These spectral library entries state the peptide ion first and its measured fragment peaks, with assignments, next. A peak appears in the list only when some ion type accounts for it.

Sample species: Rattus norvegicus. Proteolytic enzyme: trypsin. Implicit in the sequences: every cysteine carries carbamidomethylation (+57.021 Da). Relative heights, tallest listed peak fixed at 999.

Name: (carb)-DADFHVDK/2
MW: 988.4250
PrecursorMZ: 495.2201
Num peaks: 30
110.0714 999 immonium H
120.0807 513 immonium F
129.1021 451 y1-H2O
130.0860 331 y1-NH3
131.0449 589 a1
147.1125 365 y1
159.0396 484 b1
159.0761 595 int. AD-CO
187.0709 274 int. AD
209.1391 220 int. HV-CO
230.0768 77 b2
237.1339 247 int. HV
244.1284 61 y2-H2O
245.1125 51 y2-NH3
257.1385 66 int. FH-CO
262.1389 283 y2
285.1339 359 int. FH
323.1708 66 y5^2+
345.1028 47 b3
352.1606 127 int. HVD
361.2070 208 y3
384.2023 121 int. FHV
400.1603 400 int. DFH
416.2025 45 y7^2+
471.1979 164 int. ADFH
498.2657 220 y4
499.2281 109 int. DFHV
645.3339 156 y5
760.3608 122 y6
831.3992 77 y7
ID confidence: strong, 90%